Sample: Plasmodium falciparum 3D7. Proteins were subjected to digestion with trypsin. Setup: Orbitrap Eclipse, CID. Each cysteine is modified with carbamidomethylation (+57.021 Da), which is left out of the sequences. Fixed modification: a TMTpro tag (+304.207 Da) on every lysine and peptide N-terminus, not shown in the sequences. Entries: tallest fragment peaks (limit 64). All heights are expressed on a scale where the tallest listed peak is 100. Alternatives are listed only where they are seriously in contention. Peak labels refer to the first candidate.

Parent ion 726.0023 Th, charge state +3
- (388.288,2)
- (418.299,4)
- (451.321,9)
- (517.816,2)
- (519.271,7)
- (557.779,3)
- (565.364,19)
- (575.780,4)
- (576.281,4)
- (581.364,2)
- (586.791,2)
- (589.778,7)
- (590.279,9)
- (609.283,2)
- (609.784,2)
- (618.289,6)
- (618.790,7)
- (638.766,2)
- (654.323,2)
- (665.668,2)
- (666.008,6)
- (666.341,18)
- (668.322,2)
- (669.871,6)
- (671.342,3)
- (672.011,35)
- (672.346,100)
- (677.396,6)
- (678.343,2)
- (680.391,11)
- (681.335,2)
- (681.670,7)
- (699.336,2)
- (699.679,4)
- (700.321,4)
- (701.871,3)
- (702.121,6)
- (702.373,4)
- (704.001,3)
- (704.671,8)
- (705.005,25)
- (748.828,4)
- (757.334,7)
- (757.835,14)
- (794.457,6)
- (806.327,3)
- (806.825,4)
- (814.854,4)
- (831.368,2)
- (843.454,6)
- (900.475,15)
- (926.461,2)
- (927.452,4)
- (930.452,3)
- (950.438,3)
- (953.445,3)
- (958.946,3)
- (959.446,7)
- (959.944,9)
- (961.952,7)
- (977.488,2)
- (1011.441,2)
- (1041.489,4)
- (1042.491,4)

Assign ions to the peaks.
{"451.321": "y1 +K", "565.364": "y2 +N", "680.391": "y3 +D", "843.454": "y4 +Y", "900.475": "y5 +G", "519.271": "y6++ +H", "418.299": "b1 +I", "581.364": "b2 +Y", "638.766": "b7++", "806.327": "b10++ +GYD", "926.461": "b5-H3PO4", "1041.489": "b6-H3PO4", "589.778": "b7-H3PO4++", "618.289": "b8-H3PO4++", "757.334": "b10-H3PO4++", "704.671": "prec-CH4SO+++", "590.279": "b7-H3PO4++ iso1", "618.790": "b8-H3PO4++ iso1", "806.825": "b10++ iso1", "1042.491": "b6-H3PO4 iso1"}

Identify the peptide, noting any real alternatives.
  IYM[Oxidation]ES[Phospho]DHGYDNK, 99%

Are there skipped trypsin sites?
Zero missed sites.

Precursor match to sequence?
The m/z should be 726.0020 in theory, so the error is +0.5 ppm.

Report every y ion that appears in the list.
y1, y2, y3, y4, y5 and y6.

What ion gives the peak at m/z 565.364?
The signal at m/z 565.364 is annotated y2: the last 2 residues (NK), charge 1+.